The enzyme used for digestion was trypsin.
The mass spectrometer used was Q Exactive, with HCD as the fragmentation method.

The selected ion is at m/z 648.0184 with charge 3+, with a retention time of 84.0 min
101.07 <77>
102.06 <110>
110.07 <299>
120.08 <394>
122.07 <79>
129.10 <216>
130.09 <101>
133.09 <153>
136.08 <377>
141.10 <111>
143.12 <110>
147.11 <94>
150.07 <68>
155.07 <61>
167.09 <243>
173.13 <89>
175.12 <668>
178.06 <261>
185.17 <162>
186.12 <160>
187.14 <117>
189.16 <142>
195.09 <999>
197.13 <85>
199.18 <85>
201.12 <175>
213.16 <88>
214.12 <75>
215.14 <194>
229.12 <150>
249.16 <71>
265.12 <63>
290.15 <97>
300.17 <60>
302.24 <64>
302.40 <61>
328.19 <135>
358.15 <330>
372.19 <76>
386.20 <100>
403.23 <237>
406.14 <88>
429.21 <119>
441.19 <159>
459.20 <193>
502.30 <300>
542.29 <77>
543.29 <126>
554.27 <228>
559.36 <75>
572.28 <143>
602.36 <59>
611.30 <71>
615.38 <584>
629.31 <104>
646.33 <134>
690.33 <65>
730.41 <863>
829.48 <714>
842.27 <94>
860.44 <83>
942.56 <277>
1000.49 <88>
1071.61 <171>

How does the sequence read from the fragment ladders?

The neutral mass is 1941.033 Da for the 3+ precursor at m/z 648.0184.

y ions: C-terminus first, starting mass water plus a proton (19.018):
y1 175.12: +156.10 = R
y2 290.15: +115.03 = D
y3 403.23: +113.08 = L/I
y4 502.30: +99.07 = V
y5 615.38: +113.08 = L/I
y6 730.41: +115.03 = D
y7 829.48: +99.07 = V
y8 942.56: +113.08 = L/I
y9 1071.61: +129.05 = E
Final y -> MH+: 870.43 = unidentified residues

For the b series, read from the N-terminus and start from a proton (1.007):
b2 195.09: +194.08 = a gap that may be G + H (this step gives no order)
b3 358.15: +163.06 = Y
b4 459.20: +101.05 = T
b5 572.28: +113.08 = L/I
b6 629.31: +57.03 = G
b? 1000.49: +371.18 = unidentified residues

b 629.31 plus y 1071.61 differs from the neutral mass plus two protons by 242.13 = a gap that may be E + L/I, or K + N (this step gives no order)

These singly charged ions give only part of the sequence: <194.08>YTLG<242.13>ELVDLVLDR. L = Leu or Ile.

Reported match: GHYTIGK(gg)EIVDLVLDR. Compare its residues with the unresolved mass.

Gap 194.08 -> GH (194.080)
Gap 242.13 -> K(gg) (242.138)
The whole peptide comes to 1941.032 Da, against 1941.033 measured.

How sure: 99%
Explained peaks: 175.12: y1 | 290.15: y2 | 403.23: y3 | 502.30: y4 | 615.38: y5 | 730.41: y6 | 829.48: y7 | 942.56: y8 | 1071.61: y9 | 195.09: b2 | 358.15: b3 | 459.20: b4 | 572.28: b5 | 629.31: b6 | 1000.49: b8 | 386.20: y3-17 | 441.19: b4-18 | 554.27: b5-18 | 611.30: b6-18 | 167.09: a2 | 185.17: int. IV-28 | 187.14: int. TI-28 | 197.13: int. TI-18 | 201.12: int. DL-28 | 213.16: int. IV | 215.14: int. TI | 229.12: int. DL | 265.12: int. YT | 300.17: int. GK(gg) | 328.19: int. IVD | 372.19: int. K(gg)E | 429.21: int. GK(gg)E | 542.29: int. IGK(gg)E | 102.06: imm(E) | 110.07: imm(H) | 136.08: imm(Y)